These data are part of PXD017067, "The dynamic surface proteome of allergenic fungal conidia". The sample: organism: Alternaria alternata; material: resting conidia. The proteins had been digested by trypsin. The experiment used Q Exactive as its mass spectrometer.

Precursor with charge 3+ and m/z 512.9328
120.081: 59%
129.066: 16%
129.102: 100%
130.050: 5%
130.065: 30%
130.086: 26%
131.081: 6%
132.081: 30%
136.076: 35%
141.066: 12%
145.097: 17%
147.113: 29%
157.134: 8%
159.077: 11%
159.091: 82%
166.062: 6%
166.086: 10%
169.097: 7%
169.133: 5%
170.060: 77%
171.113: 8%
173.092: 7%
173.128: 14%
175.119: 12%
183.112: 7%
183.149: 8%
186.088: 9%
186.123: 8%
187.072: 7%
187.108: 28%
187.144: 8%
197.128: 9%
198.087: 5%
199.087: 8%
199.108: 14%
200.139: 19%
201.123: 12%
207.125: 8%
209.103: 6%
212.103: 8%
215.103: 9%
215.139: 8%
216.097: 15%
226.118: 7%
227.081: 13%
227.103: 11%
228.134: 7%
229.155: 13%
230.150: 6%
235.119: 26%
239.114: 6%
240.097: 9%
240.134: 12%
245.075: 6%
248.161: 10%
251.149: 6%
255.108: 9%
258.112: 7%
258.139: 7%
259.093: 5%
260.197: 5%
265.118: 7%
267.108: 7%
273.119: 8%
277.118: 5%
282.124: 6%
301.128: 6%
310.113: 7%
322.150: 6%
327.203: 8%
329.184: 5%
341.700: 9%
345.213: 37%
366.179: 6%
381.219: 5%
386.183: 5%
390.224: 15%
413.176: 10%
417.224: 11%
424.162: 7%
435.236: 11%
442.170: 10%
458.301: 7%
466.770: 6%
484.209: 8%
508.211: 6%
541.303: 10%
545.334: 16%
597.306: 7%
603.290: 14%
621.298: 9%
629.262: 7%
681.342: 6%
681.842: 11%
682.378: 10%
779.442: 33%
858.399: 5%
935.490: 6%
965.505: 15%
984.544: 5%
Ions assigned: 147.113 y1 +K; 248.161 y2 +T; 345.213 y3 +P; 458.301 y4 +L; 545.334 y5 +S; 341.700 y6++ +H; 779.442 y7 +P; 390.224 y7++; 965.505 y9 +GE; 129.102 y1-H2O; 130.086 y1-NH3; 230.150 y2-H2O; 327.203 y3-H2O; 381.219 y7-H2O++; 442.170 b4-NH3; 255.108 int GTN-H2O; 273.119 int GTN; 322.150 int PHS; 329.184 int TNL; 435.236 int PHSL; 159.091 imm. W
Top hit: WGTNLGEPHSLPTK [99%]
Elemental formula: C69H105N19O21
Calculated mass: 1535.7732 Da
Error: +2.2 ppm
Matched intensity: 33%
Protein match: Small ribosomal subunit protein uS5 (AA0117_g2413, A0A177E3F8)
Protein positions: 151-164
Residues whose order the peaks leave open: W1-L5, G6-E7